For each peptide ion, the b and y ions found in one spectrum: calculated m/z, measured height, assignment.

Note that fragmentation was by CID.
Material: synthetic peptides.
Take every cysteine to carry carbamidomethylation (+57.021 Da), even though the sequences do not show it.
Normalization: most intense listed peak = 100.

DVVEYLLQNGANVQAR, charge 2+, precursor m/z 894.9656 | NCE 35
314.1711	2	b3
374.2146	74	y3
415.2174	1	y8^2
443.2137	7	b4
473.2831	54	y4
479.2467	1	y9^2
587.3260	70	y5
592.3307	1	y11^2
606.2770	16	b5
658.3631	25	y6
715.3846	91	y7
719.3610	60	b6
738.3837	10	y13^2
787.9179	9	y14^2
829.4275	100	y8
832.4451	82	b7
837.4521	4	y15^2
957.4861	72	y9
960.5037	31	b8
1070.5702	48	y10
1074.5466	40	b9
1131.5681	22	b10
1183.6542	17	y11
1202.6052	39	b11
1316.6481	29	b12
1346.7175	9	y12
1415.7166	93	b13
1475.7601	2	y13
1543.7751	31	b14
1574.8285	1	y14
1614.8123	14	b15

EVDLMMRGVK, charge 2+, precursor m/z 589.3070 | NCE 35
229.1183	13	b2
246.1812	8	y2
303.2027	17	y3
344.1452	28	b3
361.1960	12	y6^2
417.7380	88	y7^2
438.2093	5	b7^2
457.2293	16	b4
459.3038	35	y4
466.7201	21	b8^2
475.2515	100	y8^2
516.2543	13	b9^2
524.7857	82	y9^2
719.3102	2	b6
721.3848	93	y6
834.4688	65	y7
875.4114	17	b7
932.4329	21	b8
949.4958	80	y8
1031.5012	90	b9
1048.5642	6	y9

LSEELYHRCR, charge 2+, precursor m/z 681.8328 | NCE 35
201.1234	2	b2
330.1660	5	b3
335.1496	21	y2
396.1901	12	y5^2
452.7321	89	y6^2
459.2086	19	b4
491.2507	10	y3
514.7616	5	b8^2
517.2534	100	y7^2
572.2926	12	b5
581.7747	22	y8^2
594.7770	23	b9^2
625.2908	22	y9^2
628.3096	29	y4
735.3560	1	b6
791.3729	11	y5
872.4149	24	b7
904.4570	5	y6
1028.5160	16	b8
1033.4996	1	y7
1162.5422	1	y8
1188.5466	12	b9
1249.5742	1	y9

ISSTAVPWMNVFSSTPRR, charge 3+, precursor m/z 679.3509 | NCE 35
201.1234	2	b2
265.1639	1	y4^2
288.1554	1	b3
331.2201	1	y2
352.1959	1	y6^2
389.2031	1	b4
425.7301	1	y7^2
428.2728	3	y3
460.2402	4	b5
475.2643	1	y8^2
529.3205	1	y4
532.2858	1	y9^2
559.3086	11	b6
616.3525	1	y5
656.3614	1	b7
690.8457	1	y11^2
703.3846	1	y6
739.3721	100	y12^2
788.9063	48	y13^2
842.4407	1	b8
850.4530	1	y7
874.9487	9	y15^2
931.4669	1	b17^2
949.5214	1	y8
973.4811	1	b9
1063.5643	1	y9
1087.5240	1	b10
1186.5925	1	b11
1194.6049	1	y10
1333.6609	1	b12
1477.7369	1	y12

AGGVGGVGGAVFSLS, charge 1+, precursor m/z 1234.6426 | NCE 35
399.1987	2	b6
453.2344	5	y4
498.2671	4	b7
552.3028	5	y5
555.2885	1	b8
612.3100	2	b9
623.3399	3	y6
680.3614	12	y7
683.3471	15	b10
737.3828	20	y8
782.4155	39	b11
836.4512	3	y9
893.4727	8	y10
929.4839	45	b12
950.4942	21	y11
1016.5160	24	b13
1049.5626	3	y12
1106.5841	13	y13
1129.6000	100	b14
1163.6055	1	y14

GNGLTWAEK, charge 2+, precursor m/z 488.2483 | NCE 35
147.1128	3	y1
172.0717	6	b2
229.0931	4	b3
267.1396	1	y4^2
276.1554	5	y2
317.6634	1	y5^2
342.1772	9	b4
347.1925	8	y3
374.2054	2	y6^2
402.7162	3	y7^2
443.2249	5	b5
459.7376	3	y8^2
533.2719	22	y4
629.3042	2	b6
634.3195	100	y5
700.3413	2	b7
747.4036	8	y6
804.4250	28	y7
829.3839	6	b8

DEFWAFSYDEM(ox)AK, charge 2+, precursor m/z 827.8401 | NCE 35
245.0768	4	b2
365.1853	4	y3
392.1452	18	b3
430.1787	1	y7^2
494.2279	7	y4
503.7130	1	y8^2
539.2315	1	y9^2
578.2245	18	b4
609.2549	24	y5
632.2712	9	y10^2
649.2617	45	b5
705.8054	34	y11^2
770.3267	2	y12^2
772.3182	31	y6
796.3301	49	b6
859.3502	93	y7
883.3621	16	b7
1006.4186	100	y8
1046.4254	7	b8
1077.4557	76	y9
1161.4524	5	b9
1263.5350	27	y10
1290.4950	4	b10
1410.6035	3	y11
1437.5304	3	b11
1508.5675	5	b12

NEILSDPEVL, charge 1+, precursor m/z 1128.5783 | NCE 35
357.1768	8	b3
360.2129	1	y3
457.2657	23	y4
470.2609	6	b4
557.2930	2	b5
572.2926	5	y5
659.3246	6	y6
672.3199	17	b6
769.3727	1	b7
772.4087	8	y7
885.4928	7	y8
898.4153	10	b8
997.4836	100	b9
1014.5353	1	y9

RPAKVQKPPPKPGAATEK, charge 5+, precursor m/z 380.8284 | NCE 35
147.1128	12	y1
189.1052	2	y3^2
224.6237	2	y4^2
227.1503	2	b4^2
254.1611	16	b2
260.1423	1	y5^2
267.8203	12	y8^3
276.1554	9	y2
276.6844	9	b5^2
288.6530	1	y6^2
302.5275	39	b8^3
325.1983	18	b3
332.5222	14	y10^3
334.8784	38	b9^3
337.1794	14	y7^2
340.7137	4	b6^2
364.8731	100	y11^3
377.2031	1	y3
401.2269	2	y8^2
404.7612	76	b7^2
407.5714	8	y12^3
409.9277	18	b11^3
442.2786	6	b12^3
448.2402	15	y4
449.7533	34	y9^2
450.2576	34	y13^3
453.2876	21	b8^2
453.2932	21	b4
461.2857	15	b13^3
483.2804	26	y14^3
484.9648	45	b14^3
498.2797	50	y10^2
501.8140	2	b9^2
508.6438	37	b15^3
519.2773	2	y5
542.3264	29	b16^3
546.8060	27	y11^2
550.3404	2	b10^2
552.3616	3	b5
576.2988	3	y6
585.3406	1	b17^3
610.8535	5	y12^2
614.3879	4	b11^2
673.3515	12	y7
680.4202	4	b6
724.4170	1	y14^2
801.4465	1	y8
808.5152	1	b7
898.4993	1	y9
905.5679	1	b8
995.5520	1	y10
1002.6207	1	b9

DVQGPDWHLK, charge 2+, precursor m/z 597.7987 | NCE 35
215.1026	14	b2
260.1969	7	y2
343.1612	12	b3
349.6847	1	y5^2
397.2558	10	y3
398.2110	6	y6^2
400.1827	13	b4
426.7218	2	y7^2
468.2039	1	b8^2
490.7511	51	y8^2
497.2354	1	b5
524.7460	9	b9^2
540.2853	19	y9^2
583.3351	24	y4
612.2624	3	b6
698.3621	2	y5
795.4148	33	y6
798.3417	4	b7
852.4363	100	y7
935.4006	10	b8
980.4948	9	y8
1048.4846	18	b9

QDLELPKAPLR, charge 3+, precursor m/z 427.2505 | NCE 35
175.1190	1	y1
193.1315	1	y3^2
228.6501	1	y4^2
244.0928	2	b2
288.2030	1	y2
292.6976	2	y5^2
341.2239	21	y6^2
385.2558	8	y3
397.7660	100	y7^2
412.7292	1	b7^2
448.2478	1	b8^2
456.2929	3	y4
462.2873	29	y8^2
486.2195	3	b4
496.7742	1	b9^2
518.8293	23	y9^2
553.3162	1	b10^2
576.3428	8	y10^2
584.3879	2	y5
599.3035	1	b5
681.4406	1	y6
696.3563	1	b6
794.5247	1	y7